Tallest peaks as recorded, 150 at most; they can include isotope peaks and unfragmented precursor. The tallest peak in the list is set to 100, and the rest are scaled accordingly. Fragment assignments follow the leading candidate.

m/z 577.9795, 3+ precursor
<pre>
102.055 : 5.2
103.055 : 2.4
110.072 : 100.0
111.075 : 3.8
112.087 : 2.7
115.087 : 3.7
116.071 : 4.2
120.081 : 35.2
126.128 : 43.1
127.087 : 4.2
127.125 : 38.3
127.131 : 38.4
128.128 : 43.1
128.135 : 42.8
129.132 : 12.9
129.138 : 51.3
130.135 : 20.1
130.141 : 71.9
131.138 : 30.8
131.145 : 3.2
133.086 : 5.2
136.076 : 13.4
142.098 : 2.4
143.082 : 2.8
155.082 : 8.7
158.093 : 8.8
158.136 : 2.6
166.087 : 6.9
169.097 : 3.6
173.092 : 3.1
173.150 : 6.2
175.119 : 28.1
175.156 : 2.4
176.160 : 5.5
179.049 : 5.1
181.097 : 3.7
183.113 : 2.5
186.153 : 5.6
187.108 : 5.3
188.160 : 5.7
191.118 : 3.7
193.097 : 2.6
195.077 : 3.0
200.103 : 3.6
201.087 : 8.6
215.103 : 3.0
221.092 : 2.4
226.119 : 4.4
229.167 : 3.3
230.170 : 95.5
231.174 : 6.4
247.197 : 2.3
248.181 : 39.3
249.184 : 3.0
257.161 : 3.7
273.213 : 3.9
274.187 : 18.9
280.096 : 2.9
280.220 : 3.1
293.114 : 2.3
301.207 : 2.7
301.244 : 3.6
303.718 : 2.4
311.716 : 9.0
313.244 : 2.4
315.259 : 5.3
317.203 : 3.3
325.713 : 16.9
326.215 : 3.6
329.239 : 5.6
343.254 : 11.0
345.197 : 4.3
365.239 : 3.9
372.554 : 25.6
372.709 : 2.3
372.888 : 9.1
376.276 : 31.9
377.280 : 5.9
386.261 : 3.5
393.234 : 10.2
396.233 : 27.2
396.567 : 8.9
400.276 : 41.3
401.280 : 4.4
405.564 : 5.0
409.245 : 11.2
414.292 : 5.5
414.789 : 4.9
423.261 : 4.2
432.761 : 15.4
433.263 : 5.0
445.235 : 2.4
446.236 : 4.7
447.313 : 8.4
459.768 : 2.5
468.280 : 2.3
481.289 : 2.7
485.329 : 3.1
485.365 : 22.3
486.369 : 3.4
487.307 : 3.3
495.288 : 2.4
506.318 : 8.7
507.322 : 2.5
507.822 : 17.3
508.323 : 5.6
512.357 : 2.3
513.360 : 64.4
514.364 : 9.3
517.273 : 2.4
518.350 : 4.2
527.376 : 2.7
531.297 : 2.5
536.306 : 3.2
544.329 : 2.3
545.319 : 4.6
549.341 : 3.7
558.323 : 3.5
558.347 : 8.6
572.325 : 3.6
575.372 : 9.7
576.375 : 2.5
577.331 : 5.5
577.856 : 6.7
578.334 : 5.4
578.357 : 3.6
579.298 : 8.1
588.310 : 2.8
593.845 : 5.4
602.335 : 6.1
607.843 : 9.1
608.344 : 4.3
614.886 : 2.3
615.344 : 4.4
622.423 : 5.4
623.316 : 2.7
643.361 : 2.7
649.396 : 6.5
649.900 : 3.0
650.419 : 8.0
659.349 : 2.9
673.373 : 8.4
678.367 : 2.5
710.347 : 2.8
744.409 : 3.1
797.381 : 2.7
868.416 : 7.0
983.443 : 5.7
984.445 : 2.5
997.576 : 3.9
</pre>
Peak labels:
| m/z | ion |
|---|---|
| 175.12 | y1+ +R |
| 274.19 | y2+ +V |
| 623.32 | y5+ +GYE |
| 710.35 | y6+ +S |
| 797.38 | y7+ +S |
| 868.42 | y8+ +A |
| 983.44 | y9+ +D |
| 343.25 | b1+ +(tmt)-L |
| 400.28 | b2+ +G |
| 513.36 | b3+ +L |
| 650.42 | b4+ +H |
| 325.71 | b4++ |
| 432.76 | b6++ +VD |
| 468.28 | b7++ +A |
| 158.09 | y1-NH3+ |
| 257.16 | y2-NH3+ |
| 315.26 | a1+ |
| 485.37 | a3+ |
| 622.42 | a4+ |
| 102.06 | imm. E |
| 110.07 | imm. H |
| 112.09 | imm. R-NH3 |
| 136.08 | imm. Y |
| 230.17 | cleaved tag |
| 126.13 | tag reporter |
| 127.13 | tag reporter |
| 127.13 | tag reporter |
| 128.13 | tag reporter |
| 128.14 | tag reporter |
| 129.13 | tag reporter |
| 129.14 | tag reporter |
| 130.14 | tag reporter |
| 130.14 | tag reporter |
| 131.14 | tag reporter |
| 131.15 | tag reporter |
| 111.08 | imm. H isotope |
| 231.17 | cleaved tag isotope |
| 326.22 | b4++ isotope |
| 401.28 | b2+ isotope |
| 433.26 | b6++ isotope |
| 486.37 | a3+ isotope |
| 514.36 | b3+ isotope |
| 984.45 | y9+ isotope |
Peptide matches: {"(tmt)-LGLHVDASSGYEVR": 0.99}
Molecular formula: C73[13C]4H123N20[15N]O24
Precursor mass error: +0.7 ppm
Order not shown by the fragments: G10-E12

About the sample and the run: Sample origin: Emiliania huxleyi. The proteins underwent trypsin digestion. MS/MS on Q Exactive HF, fragmentation by HCD.